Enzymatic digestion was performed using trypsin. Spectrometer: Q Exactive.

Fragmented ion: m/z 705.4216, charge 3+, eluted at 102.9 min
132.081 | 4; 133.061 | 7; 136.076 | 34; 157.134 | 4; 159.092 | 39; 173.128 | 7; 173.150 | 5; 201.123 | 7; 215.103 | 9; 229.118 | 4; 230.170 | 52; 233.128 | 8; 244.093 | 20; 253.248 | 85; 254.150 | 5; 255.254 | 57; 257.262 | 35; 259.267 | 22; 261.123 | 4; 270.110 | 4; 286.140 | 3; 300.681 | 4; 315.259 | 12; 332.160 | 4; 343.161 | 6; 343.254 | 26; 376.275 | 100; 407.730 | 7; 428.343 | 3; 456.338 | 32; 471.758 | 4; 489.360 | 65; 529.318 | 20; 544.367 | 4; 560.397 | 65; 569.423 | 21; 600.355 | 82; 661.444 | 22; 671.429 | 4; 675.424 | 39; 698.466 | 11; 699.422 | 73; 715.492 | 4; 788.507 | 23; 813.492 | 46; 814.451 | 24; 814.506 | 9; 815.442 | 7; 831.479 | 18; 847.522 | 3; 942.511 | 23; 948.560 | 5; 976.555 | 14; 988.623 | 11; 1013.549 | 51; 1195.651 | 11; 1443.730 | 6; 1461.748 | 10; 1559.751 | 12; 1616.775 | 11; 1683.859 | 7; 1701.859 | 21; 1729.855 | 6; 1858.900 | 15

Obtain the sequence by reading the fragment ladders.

Precursor m/z = 705.4216, charge = 3+, neutral mass = 2113.243 Da.

Here is the y series, read from the C-terminus and starting from water plus a proton (19.018):
y1 376.275: +357.257 = K(+229.16)
y2 489.360: +113.085 = L/I
y3 560.397: +71.037 = A
y4 675.424: +115.027 = D
y5 788.507: +113.083 = L/I
y7 988.623: +200.116 = perhaps L/I + S, or T + V (order unknown)
Subtract the last y ion from the whole peptide (MH+): 1125.63 = an unassigned stretch

b series, reading in from the N-terminus, initial value a proton (1.007):
b? 529.318: +528.311 = perhaps L/I + W, after taking off the terminal +229.16 (order unknown)
b? 600.355: +71.037 = A
b? 699.422: +99.067 = V
b? 814.451: +115.029 = D
b? 942.511: +128.060 = Q
b? 1013.549: +71.038 = A

Joining the ladders at b 1013.549 and y 988.623: 113.09 = L/I

Putting the steps together: <gap 528.311>AVDQAL<gap 200.116>LDALK[+229.1629]. This is not a full sequence. Each L may be isoleucine.

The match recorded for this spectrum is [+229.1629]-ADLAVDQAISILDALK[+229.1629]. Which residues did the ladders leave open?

The gap of 528.311 is [+229.1629]-ADL, calculated 528.311.
The gap of 200.116 is SI, calculated 200.116.
Calculated mass 2113.240 Da; observed 2113.243 Da.

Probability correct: 99%
Ion assignments:
int(IS-CO)	173.128
int(IS)	201.123
int(VD)	215.103
int(DL)	229.118
cleaved tag	230.170
int(DQ)	244.093
int(AVD)	286.140
int(VDQ)	343.161
y1	376.275
y2	489.360
b3	529.318
y3	560.397
b4	600.355
a5	671.429
y4	675.424
b5	699.422
y5	788.507
b6	814.451
b7	942.511
y7	988.623
b8	1013.549
b10-H2O	1195.651